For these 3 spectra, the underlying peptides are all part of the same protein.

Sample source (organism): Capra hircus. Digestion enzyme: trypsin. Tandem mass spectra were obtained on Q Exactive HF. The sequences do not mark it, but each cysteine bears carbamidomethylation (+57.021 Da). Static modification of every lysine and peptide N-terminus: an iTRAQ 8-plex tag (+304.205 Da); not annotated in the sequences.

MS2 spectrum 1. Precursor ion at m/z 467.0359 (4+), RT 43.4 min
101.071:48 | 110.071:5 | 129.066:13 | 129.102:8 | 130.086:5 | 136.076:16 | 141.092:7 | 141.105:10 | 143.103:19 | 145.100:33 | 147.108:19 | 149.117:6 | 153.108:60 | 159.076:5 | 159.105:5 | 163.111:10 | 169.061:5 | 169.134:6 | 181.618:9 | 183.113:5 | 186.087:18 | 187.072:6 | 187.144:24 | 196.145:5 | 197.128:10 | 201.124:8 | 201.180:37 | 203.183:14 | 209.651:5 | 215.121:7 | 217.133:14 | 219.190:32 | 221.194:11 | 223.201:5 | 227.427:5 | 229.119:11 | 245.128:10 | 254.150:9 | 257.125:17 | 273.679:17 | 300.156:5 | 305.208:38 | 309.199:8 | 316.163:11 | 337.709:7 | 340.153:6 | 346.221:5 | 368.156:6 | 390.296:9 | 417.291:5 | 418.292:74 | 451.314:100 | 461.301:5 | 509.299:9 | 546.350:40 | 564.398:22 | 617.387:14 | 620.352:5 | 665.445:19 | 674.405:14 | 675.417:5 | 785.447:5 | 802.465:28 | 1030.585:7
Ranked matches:
1. IQAGQIDAVTLK (secure, 99%)
Interpreted peaks: y1 451.314 | b1 418.292 | imm(Q) 101.071 | b2 546.350 | tag ion 305.208 | b5 802.465 | y2 564.398 | y3 665.445 | int. QAG 257.125 | b3 617.387 | b4 674.405 | a1 390.296 | int. IDA 300.156 | b5-NH3 785.447

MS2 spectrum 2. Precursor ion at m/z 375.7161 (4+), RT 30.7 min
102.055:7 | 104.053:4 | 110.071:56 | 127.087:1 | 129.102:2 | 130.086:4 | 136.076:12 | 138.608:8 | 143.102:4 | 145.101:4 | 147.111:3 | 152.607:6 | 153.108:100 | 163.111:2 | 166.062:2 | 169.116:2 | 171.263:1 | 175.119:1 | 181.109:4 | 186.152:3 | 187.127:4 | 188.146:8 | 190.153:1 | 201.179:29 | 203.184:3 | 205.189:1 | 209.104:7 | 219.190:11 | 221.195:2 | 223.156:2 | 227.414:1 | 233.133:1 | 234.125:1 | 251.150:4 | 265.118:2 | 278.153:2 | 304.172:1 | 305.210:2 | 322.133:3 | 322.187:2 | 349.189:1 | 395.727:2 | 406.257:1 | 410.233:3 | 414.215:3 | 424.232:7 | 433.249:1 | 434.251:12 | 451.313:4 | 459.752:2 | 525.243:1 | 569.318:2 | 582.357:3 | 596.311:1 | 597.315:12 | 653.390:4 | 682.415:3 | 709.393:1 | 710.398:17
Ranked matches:
1. EYLHAMK (secure, 99%)
Interpreted peaks: imm(H) 110.071 | b3 710.398 | imm(Y) 136.076 | b1 434.251 | b2 597.315 | imm(E) 102.055 | b4(2+) 424.232 | imm(M) 104.053 | y1 451.313 | y3 653.390 | y2 582.357 | a2 569.318 | y4(2+) 395.727 | int. LHA 322.187 | tag ion 305.210 | b5(2+) 459.752 | a1 406.257

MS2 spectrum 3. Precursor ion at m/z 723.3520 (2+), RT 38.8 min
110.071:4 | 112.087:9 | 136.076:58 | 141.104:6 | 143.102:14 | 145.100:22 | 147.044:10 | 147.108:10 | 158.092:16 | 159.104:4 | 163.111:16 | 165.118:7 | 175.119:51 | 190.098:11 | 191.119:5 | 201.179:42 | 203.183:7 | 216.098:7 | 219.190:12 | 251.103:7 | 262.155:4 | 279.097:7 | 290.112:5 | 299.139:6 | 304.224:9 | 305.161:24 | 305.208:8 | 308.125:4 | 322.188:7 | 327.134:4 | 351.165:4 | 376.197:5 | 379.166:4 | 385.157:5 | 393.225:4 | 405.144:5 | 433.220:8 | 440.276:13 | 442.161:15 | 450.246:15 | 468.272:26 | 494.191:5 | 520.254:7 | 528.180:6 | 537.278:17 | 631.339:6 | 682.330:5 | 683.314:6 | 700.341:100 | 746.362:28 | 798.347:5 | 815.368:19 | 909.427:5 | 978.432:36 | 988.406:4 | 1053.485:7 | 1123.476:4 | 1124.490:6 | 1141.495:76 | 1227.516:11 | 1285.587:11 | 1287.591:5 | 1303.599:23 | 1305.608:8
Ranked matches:
1. YYDYSGAFR (secure, 99%)
Interpreted peaks: y6 700.341 | imm(Y) 136.076 | y1 175.119 | y8 978.432 | b3 746.362 | b1 468.272 | y2-NH3 305.161 | y7 815.368 | y5 537.278 | y1-NH3 158.092 | int. YDY 442.161 | y4 450.246 | imm(R-NH3) 112.087 | y4-NH3 433.220 | int. YD 279.097 | y5-NH3 520.254 | y2 322.188 | b6 1053.485 | int. YS 251.103 | int. SGA 216.098 | y6-NH3 683.314 | b2 631.339 | y7-NH3 798.347 | y3-NH3 376.197 | y6-H2O 682.330 | b4 909.427 | int. YSG-H2O 290.112 | y3 393.225 | int. YSG 308.125

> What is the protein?
Melanotransferrin (MELTF, A0A452FXA4).

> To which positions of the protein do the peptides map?
YYDYSGAFR (207-215), EYLHAMK (347-353), IQAGQIDAVTLK (410-421).

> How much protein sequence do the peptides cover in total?
They account for 28 of the protein's 740 residues (4%).